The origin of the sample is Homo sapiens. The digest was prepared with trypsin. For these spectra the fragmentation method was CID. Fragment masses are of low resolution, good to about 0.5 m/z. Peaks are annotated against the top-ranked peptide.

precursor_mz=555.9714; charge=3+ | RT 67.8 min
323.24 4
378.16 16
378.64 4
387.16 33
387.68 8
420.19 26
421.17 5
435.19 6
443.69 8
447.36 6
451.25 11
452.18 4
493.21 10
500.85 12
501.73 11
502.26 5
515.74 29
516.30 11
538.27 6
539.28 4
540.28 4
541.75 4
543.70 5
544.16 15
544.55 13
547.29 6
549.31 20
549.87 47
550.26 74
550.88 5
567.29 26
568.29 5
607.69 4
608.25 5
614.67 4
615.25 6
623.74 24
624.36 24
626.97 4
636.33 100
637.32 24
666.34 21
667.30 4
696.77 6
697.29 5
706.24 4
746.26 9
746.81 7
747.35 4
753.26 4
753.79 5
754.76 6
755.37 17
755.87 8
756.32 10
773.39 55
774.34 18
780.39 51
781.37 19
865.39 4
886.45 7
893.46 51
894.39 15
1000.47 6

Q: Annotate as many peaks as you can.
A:
m/z 549.31: y(4)+
m/z 636.33: y(5)+
m/z 773.39: y(6)+
m/z 387.16: y(6)++
m/z 886.45: y(7)+
m/z 443.69: y(7)++
m/z 1000.47: y(8)+
m/z 500.85: y(8)++
m/z 420.19: b(1)+
m/z 567.29: b(2)+
m/z 666.34: b(3)+
m/z 780.39: b(4)+
m/z 893.46: b(5)+
m/z 447.36: b(5)++
m/z 515.74: b(6)++
m/z 746.26: b(10)++
m/z 755.37: y(6)-H2O+
m/z 378.16: y(6)-H2O++
m/z 623.74: y(10)++ or b(8)-H2O++
m/z 549.87: p-H2O+++
m/z 421.17: b(1)+ iso1
m/z 568.29: b(2)+ iso1
m/z 637.32: y(5)+ iso1
m/z 667.30: b(3)+ iso1
m/z 774.34: y(6)+ iso1
m/z 781.37: b(4)+ iso1
m/z 894.39: b(5)+ iso1

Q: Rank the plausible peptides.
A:
1. (tmtpro)-DFVNLHSFQVR | very high, 99%

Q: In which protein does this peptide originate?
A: Proto-oncogene vav (VAV1, P15498), residues 445 to 455.

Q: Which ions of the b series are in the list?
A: b1, b2, b3, b4, b5, b6 and b10.